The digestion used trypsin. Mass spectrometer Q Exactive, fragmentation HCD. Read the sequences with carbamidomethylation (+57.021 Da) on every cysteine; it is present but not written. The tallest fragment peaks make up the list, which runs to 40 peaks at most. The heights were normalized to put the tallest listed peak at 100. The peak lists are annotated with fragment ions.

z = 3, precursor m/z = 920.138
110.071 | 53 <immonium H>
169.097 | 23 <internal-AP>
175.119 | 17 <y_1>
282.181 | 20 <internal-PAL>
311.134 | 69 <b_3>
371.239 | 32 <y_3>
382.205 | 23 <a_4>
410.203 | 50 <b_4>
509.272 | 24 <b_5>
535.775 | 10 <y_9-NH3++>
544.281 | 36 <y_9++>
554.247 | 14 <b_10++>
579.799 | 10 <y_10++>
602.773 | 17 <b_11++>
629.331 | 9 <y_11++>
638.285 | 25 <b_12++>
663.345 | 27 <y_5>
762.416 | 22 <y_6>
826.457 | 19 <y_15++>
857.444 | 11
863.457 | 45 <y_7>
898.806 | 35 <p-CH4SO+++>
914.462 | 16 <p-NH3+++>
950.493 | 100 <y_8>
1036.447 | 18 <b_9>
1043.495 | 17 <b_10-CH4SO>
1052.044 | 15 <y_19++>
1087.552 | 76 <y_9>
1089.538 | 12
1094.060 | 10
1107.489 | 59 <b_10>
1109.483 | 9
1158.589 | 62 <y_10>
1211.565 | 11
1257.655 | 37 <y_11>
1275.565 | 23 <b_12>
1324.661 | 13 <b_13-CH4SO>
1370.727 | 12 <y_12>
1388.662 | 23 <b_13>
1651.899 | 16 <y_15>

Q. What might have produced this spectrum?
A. (pyro)-QAQVVM(ox)HDQAPALIVAHSTVYEPVR (prob. 99%)

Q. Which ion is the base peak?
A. Assignment for m/z 950.493: y_8, i.e. the last 8 residues (STVYEPVR), charge 1+.

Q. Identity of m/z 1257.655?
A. m/z 1257.655, ion y_11, the last 11 residues (VAHSTVYEPVR), charge 1+.

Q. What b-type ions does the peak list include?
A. b3, b4, b5, b9, b10, b11, b12 and b13.